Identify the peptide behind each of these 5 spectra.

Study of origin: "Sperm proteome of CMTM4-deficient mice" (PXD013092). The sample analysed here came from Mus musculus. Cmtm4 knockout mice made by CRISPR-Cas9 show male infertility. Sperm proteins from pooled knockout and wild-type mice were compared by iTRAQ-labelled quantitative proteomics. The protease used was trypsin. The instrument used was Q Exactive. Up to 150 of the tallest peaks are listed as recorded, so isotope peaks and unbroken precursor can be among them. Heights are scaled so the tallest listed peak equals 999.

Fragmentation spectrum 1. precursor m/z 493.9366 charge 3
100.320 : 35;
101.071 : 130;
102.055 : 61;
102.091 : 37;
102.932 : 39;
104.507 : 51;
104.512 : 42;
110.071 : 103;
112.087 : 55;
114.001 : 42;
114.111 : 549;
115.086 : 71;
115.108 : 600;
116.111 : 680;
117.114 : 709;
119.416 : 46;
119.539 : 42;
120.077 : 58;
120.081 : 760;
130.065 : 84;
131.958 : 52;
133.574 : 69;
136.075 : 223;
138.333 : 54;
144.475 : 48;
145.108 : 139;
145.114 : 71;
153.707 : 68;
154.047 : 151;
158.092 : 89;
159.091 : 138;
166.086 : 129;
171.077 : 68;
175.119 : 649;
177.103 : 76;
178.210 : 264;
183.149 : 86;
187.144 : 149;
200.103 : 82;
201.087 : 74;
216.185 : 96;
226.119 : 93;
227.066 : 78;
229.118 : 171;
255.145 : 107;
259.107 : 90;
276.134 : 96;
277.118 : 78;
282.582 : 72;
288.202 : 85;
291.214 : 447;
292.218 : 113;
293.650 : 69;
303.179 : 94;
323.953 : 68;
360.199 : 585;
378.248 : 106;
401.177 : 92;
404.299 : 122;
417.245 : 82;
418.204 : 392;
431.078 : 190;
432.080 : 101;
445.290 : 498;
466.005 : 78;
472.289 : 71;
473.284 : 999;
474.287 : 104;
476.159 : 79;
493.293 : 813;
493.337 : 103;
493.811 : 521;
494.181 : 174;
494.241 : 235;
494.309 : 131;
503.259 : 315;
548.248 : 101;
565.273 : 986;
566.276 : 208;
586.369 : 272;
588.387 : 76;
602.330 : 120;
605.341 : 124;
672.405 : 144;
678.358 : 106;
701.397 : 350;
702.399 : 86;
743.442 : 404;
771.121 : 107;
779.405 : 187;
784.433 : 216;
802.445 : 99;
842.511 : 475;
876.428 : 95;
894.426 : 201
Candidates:
* [iTRAQ4plex]-ASGIIDTLFQDR (0.99)
Mods: an iTRAQ 4-plex tag on the N-terminus; Formula: C62[13C]3H106N17[15N]O21; Theoretical neutral mass: 1478.7851 Da; Explained intensity: 55%; Species: Mus musculus; Neutral mass: 1478.788 Da
Ions assigned: 473.284 b4; 565.273 y4; 120.081 Imm-F; 117.114 reporter ion; 116.111 reporter ion; 175.119 y1; 115.108 reporter ion; 360.199 b3; 114.111 reporter ion; 445.290 a4; 418.204 y3; 701.397 b6; 586.369 b5; 784.433 b7-H2O; 566.276 y4 isotope; 894.426 y7; 779.405 y6; 229.118 ID internal; 145.108 intact tag; 101.071 Imm-Q; 678.358 y5; 474.287 b4 isotope; 548.248 y4-NH3; 802.445 b7; 276.134 FQ internal; 876.428 y7-H2O; 303.179 b2; 401.177 y3-NH3; 158.092 y1-NH3; 702.399 b6 isotope; 112.087 Imm-R-NH3

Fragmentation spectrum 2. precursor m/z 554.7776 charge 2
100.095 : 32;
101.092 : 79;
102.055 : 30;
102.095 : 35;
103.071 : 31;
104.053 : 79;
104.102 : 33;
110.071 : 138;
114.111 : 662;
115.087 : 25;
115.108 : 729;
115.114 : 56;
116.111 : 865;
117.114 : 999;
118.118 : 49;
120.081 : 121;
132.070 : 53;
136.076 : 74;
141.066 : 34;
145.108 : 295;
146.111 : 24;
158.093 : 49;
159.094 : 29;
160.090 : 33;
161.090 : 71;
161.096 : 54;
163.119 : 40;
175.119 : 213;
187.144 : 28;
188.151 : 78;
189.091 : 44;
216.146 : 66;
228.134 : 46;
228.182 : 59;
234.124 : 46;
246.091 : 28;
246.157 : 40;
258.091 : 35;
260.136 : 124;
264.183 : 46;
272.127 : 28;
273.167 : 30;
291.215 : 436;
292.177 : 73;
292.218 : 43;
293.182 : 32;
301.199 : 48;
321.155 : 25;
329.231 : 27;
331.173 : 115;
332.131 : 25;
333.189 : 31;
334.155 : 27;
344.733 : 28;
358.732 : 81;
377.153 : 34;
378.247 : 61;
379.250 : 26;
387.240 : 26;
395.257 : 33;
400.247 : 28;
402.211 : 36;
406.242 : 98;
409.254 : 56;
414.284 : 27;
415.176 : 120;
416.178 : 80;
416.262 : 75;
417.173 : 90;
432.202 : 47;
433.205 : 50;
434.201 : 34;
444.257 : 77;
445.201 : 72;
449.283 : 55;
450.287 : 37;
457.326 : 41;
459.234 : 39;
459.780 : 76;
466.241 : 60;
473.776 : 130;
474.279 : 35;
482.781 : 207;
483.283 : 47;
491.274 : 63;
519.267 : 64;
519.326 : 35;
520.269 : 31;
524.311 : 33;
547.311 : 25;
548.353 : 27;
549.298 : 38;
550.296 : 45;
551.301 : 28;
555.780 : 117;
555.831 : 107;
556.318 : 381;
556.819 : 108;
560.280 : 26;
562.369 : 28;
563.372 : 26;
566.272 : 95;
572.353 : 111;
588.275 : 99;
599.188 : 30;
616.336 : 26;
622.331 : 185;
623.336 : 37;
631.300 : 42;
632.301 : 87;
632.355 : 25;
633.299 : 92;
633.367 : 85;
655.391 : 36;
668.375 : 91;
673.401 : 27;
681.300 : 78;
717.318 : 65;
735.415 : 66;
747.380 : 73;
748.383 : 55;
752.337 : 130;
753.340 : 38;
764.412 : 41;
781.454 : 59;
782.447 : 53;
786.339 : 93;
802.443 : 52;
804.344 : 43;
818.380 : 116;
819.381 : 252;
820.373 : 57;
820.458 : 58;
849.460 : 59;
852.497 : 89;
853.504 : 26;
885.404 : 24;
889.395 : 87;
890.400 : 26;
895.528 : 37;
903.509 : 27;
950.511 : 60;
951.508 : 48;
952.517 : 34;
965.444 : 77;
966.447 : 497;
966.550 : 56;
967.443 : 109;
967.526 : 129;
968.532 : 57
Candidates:
* [iTRAQ4plex]-FWAQPC[Carbamidomethyl]R (0.90)
Mods: an iTRAQ 4-plex tag on the N-terminus and carbamidomethylation on C6; Formula: C48[13C]3H73N14[15N]O11S; Theoretical neutral mass: 1107.5406 Da; Explained intensity: 33%; Species: Mus musculus; Neutral mass: 1107.541 Da
Ions assigned: 117.114 reporter ion; 116.111 reporter ion; 115.108 reporter ion; 114.111 reporter ion; 145.108 intact tag; 175.119 y1; 120.081 Imm-F; 415.176 y3-NH3; 292.177 b1; 115.114 reporter ion; 118.118 reporter ion isotope; 158.093 y1-NH3; 432.202 y3; 264.183 a1; 631.300 y5; 549.298 b3; 293.182 b1 isotope; 159.094 Imm-W; 146.111 intact tag isotope

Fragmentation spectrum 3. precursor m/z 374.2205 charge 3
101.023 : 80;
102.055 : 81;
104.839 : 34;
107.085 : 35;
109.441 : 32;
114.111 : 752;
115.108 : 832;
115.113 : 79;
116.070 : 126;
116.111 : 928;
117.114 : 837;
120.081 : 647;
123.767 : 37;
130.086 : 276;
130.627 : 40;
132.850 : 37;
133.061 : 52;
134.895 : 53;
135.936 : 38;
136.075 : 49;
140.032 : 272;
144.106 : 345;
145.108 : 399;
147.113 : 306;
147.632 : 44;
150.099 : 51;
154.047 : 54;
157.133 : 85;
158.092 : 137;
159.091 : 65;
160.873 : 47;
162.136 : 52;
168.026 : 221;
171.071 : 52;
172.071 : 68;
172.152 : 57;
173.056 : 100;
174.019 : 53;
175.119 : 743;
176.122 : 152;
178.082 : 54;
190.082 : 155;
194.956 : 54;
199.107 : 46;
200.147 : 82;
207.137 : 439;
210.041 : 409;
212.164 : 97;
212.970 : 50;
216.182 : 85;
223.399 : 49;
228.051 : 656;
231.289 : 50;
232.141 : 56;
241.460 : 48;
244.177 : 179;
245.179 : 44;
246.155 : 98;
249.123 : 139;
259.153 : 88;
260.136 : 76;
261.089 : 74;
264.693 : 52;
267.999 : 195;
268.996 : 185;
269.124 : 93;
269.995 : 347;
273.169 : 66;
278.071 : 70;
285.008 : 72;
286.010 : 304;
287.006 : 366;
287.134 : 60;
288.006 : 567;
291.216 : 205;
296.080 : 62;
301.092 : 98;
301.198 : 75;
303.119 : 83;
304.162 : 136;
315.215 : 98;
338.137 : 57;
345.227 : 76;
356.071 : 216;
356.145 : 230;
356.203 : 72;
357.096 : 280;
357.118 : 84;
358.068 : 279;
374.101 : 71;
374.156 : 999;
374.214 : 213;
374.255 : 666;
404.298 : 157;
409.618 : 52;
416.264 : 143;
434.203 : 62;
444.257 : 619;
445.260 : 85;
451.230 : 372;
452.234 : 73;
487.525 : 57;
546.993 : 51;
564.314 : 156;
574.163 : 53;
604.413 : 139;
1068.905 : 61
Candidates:
* [iTRAQ4plex]-VAEILFER (0.99)
Mods: an iTRAQ 4-plex tag on the N-terminus; Formula: C49[13C]3H85N12[15N]O14; Theoretical neutral mass: 1119.6410 Da; Explained intensity: 39%; Species: Mus musculus; Neutral mass: 1119.640 Da
Ions assigned: 116.111 reporter ion; 117.114 reporter ion; 115.108 reporter ion; 114.111 reporter ion; 175.119 y1; 120.081 Imm-F; 444.257 b3; 145.108 intact tag; 451.230 y3; 244.177 b1; 564.314 y4; 176.122 y1 isotope; 416.264 a3; 158.092 y1-NH3; 304.162 y2; 315.215 b2; 445.260 b3 isotope; 216.182 a1; 102.055 Imm-E; 115.113 reporter ion; 452.234 y3 isotope; 434.203 y3-NH3; 287.134 y2-NH3; 245.179 b1 isotope

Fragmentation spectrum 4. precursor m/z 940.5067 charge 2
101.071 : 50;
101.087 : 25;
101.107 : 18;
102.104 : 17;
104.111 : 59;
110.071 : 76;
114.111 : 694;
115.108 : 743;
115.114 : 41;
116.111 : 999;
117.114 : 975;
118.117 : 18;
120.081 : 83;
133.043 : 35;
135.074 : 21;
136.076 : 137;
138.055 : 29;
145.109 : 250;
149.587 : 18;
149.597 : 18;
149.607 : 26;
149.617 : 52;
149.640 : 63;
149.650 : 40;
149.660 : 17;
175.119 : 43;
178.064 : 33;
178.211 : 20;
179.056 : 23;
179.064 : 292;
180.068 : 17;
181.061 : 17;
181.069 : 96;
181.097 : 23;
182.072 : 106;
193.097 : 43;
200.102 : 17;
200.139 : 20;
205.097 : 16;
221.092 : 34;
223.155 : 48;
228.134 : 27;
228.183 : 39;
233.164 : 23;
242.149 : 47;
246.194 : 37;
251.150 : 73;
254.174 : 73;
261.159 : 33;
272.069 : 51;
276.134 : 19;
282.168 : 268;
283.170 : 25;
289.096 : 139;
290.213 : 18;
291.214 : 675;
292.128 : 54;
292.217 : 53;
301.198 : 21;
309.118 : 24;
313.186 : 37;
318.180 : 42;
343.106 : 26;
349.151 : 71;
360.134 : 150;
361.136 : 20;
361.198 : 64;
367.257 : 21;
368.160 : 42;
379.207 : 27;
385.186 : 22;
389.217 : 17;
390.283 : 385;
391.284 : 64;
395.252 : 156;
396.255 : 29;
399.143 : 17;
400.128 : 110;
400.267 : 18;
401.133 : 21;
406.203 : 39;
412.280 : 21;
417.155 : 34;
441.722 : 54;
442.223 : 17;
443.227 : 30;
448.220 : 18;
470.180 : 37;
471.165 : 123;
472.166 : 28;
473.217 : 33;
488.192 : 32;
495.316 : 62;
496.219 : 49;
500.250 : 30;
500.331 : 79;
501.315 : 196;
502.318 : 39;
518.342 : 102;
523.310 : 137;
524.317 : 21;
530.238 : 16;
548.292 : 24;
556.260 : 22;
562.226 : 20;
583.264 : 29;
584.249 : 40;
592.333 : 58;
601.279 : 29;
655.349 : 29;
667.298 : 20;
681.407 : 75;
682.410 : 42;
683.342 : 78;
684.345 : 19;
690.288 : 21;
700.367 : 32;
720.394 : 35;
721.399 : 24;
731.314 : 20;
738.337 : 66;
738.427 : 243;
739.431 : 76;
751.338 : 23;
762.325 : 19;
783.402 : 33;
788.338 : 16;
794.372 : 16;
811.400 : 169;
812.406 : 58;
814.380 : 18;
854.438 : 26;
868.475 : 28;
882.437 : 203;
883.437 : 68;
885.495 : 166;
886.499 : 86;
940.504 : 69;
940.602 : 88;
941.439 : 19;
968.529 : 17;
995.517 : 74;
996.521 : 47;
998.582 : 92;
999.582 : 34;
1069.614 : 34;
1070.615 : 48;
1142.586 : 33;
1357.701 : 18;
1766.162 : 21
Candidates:
* [iTRAQ4plex]-HLQC[Carbamidomethyl]QALFGYQVK[iTRAQ4plex] (0.99)
Mods: an iTRAQ 4-plex tag on the N-terminus, carbamidomethylation on C4 and an iTRAQ 4-plex tag on K13; Formula: C80[13C]6H134N22[15N]2O21S; Theoretical neutral mass: 1879.0018 Da; Explained intensity: 78%; Neutral mass: 1878.999 Da
Ions assigned: 116.111 reporter ion; 117.114 reporter ion; 115.108 reporter ion; 114.111 reporter ion; 291.214 y1; 390.283 y2; 282.168 b1; 145.109 intact tag; 738.427 y5; 882.437 b6; 501.315 y3-NH3; 811.400 b5; 885.495 y6; 395.252 b2; 360.134 C[Carbamidomethyl]QA internal; 289.096 QC[Carbamidomethyl] internal; 136.076 Imm-Y; 523.310 b3; 518.342 y3; 998.582 y7; 886.499 y6 isotope; 120.081 Imm-F; 500.331 y3-H2O; 683.342 b4; 739.431 y5 isotope; 110.071 Imm-H; 681.407 y4; 995.517 b7; 254.174 a1; 349.151 GYQ internal; 940.504 p 2+; 883.437 b6 isotope; 391.284 y2 isotope; 495.316 a3; 812.406 b5 isotope; 441.722 b6 2+; 292.128 YQ internal; 292.217 y1 isotope; 101.071 Imm-Q; 496.219 FGYQ internal; 996.521 b7 isotope; 242.149 LQ internal; 193.097 GY-CO internal; 318.180 LFG internal; 368.160 FGY internal; 682.410 y4 isotope; 115.114 reporter ion; 502.318 y3-NH3 isotope; 313.186 QAL internal; 133.043 Imm-C(cam); 417.155 QC[Carbamidomethyl]Q internal; 999.582 y7 isotope; 221.092 GY internal; 1069.614 y8; 261.159 LF internal; 1142.586 b8; 473.217 C[Carbamidomethyl]QAL internal; 783.402 a5; 488.192 QC[Carbamidomethyl]QA internal; 655.349 a4; 396.255 b2 isotope; 868.475 y6-NH3; 228.134 QV internal; 854.438 a6; 283.170 b1 isotope; 233.164 LF-CO internal; 524.317 b3 isotope; 367.257 a2; 361.136 C[Carbamidomethyl]QA internal isotope; 200.139 QV-CO internal; 684.345 b4 isotope; 448.220 GYQV internal; 118.117 reporter ion isotope; 1357.701 y10; 200.102 QA internal; 389.217 ALFG internal; 442.223 b6 2+ isotope; 530.238 LQC[Carbamidomethyl]Q internal; 794.372 b5-NH3; 205.097 FG internal

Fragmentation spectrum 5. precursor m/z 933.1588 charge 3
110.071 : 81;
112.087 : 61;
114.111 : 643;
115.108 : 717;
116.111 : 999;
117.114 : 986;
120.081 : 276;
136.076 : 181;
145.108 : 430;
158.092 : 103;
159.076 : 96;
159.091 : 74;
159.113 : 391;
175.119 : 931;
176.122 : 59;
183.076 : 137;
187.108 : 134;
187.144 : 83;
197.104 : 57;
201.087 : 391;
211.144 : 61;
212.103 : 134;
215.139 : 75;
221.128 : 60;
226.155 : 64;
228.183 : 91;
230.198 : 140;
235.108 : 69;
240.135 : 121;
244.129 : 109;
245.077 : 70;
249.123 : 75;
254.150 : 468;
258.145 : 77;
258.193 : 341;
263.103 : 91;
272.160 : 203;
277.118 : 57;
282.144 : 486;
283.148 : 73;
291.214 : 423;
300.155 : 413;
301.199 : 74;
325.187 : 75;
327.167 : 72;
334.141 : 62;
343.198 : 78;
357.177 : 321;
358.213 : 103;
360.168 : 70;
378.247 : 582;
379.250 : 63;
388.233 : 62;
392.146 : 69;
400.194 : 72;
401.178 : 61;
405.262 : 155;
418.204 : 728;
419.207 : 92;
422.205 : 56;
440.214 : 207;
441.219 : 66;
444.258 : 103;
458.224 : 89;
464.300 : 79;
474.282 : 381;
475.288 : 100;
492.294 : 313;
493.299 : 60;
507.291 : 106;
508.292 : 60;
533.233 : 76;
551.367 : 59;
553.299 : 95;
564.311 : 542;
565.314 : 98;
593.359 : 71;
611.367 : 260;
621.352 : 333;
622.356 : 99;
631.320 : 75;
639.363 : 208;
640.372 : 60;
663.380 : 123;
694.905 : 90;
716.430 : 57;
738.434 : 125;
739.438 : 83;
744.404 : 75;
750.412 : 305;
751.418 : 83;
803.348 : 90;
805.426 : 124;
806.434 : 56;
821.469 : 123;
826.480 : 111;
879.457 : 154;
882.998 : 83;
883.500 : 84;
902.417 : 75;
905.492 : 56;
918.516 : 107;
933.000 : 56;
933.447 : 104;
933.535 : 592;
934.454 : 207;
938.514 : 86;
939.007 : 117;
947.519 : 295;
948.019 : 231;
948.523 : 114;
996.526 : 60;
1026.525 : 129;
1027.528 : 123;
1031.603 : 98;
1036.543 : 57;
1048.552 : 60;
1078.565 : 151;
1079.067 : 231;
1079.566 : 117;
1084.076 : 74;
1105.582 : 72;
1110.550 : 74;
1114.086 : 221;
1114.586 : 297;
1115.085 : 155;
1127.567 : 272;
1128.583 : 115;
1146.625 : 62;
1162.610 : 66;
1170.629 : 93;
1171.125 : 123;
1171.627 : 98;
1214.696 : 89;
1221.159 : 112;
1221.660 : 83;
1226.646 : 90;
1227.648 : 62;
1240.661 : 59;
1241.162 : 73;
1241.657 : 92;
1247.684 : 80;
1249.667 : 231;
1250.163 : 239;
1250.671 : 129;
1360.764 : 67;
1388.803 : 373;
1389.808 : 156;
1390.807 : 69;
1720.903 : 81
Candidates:
* [Acetyl]-ASVGTLAFDEYGRPFLIIK[iTRAQ4plex]DQDR (0.99)
Mods: acetylation on the N-terminus and an iTRAQ 4-plex tag on K19; Formula: C124[13C]3H197N32[15N]O38; Theoretical neutral mass: 2796.4568 Da; Explained intensity: 61%; Species: Mus musculus; Neutral mass: 2796.455 Da
Ions assigned: 116.111 reporter ion; 117.114 reporter ion; 175.119 y1; 418.204 y3; 115.108 reporter ion; 114.111 reporter ion; 282.144 b3-H2O; 145.108 intact tag; 300.155 b3; 159.113 SV-CO internal; 201.087 b2; 1388.803 y10; 357.177 b4; 1114.586 y17 2+ isotope; 947.519 y14 2+; 120.081 Imm-F; 1250.163 y20 2+ isotope; 948.019 y14 2+ isotope; 1079.067 y16 2+ isotope; 1249.667 y20 2+; 1114.086 y17 2+; 440.214 b5-H2O; 272.160 a3; 136.076 Imm-Y; 1389.808 y10 isotope; 1115.085 y17 2+ 2nd isotope; 1078.565 y16 2+; 183.076 b2-H2O; 187.108 SV internal; 1250.671 y20 2+ 2nd isotope; 805.426 y5; 1171.125 y18 2+ isotope; 240.135 VGT-H2O internal; 1079.566 y16 2+ 2nd isotope; 939.007 y14-NH3 2+; 948.523 y14 2+ 2nd isotope; 1221.159 y19 2+; 244.129 SVG internal; 918.516 y6; 507.291 y7-H2O 2+; 158.092 y1-NH3; 358.213 PFL internal; 1171.627 y18 2+ 2nd isotope; 1031.603 y7; 159.076 GT internal; 553.299 b6-H2O; 1170.629 y18 2+; 419.207 y3 isotope; 1241.657 y20-H2O 2+ 2nd isotope; 263.103 FD internal; 694.905 y10 2+; 458.224 b5; 938.514 y14-H2O 2+; 883.500 y13 2+ isotope; 1221.660 y19 2+ isotope; 187.144 TL-CO internal; 882.998 y13 2+; 343.198 GTLA internal; 258.145 VGT internal; 533.233 y4; 631.320 K[iTRAQ4plex]DQD internal; 215.139 TL internal; 1241.162 y20-H2O 2+ isotope; 283.148 b3-H2O isotope; 1105.582 y17-NH3 2+; 400.194 y3-H2O; 245.077 DE internal; 235.108 FD-CO internal; 392.146 FDE internal; 1390.807 y10 2nd isotope; 441.219 b5-H2O isotope; 388.233 K[iTRAQ4plex]D internal; 334.141 AFD internal; 401.178 y3-NH3; 112.087 Imm-R-NH3; 996.526 y15-NH3 2+; 1240.661 y20-H2O 2+; 176.122 y1 isotope; 806.434 y5 isotope